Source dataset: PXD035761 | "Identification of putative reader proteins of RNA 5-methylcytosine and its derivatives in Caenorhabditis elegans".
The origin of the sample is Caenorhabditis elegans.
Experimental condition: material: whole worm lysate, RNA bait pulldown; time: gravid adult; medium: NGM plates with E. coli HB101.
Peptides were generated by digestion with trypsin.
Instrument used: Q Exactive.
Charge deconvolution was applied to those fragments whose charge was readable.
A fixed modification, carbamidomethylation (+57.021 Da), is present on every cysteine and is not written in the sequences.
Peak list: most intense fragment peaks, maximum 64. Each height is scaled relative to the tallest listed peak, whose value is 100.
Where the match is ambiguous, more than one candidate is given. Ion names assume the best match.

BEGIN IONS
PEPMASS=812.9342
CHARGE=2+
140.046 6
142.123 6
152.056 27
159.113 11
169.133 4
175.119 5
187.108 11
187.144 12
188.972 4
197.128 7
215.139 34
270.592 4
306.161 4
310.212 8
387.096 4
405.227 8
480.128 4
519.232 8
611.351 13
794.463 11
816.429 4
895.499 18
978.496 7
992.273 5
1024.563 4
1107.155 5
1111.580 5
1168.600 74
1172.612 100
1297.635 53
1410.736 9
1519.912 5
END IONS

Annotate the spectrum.
y1 at 175.119, y2 at 306.161, y3 at 405.227, y6 at 794.463, y7 at 895.499, y8 at 1024.563, y9 at 1111.580, y10 at 1168.600, y11 at 1297.635, y12 at 1410.736, b2 at 215.139, b2-H2O at 197.128, b3-H2O at 310.212, a2 at 187.144

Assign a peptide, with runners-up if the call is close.
#1 LTIEGSETYLIVMR: near certain

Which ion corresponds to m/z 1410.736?
Assignment for m/z 1410.736: y12, i.e. the last 12 residues (IEGSETYLIVMR), charge 1+.

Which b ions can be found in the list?
b2.

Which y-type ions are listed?
y1, y2, y3, y6, y7, y8, y9, y10, y11 and y12.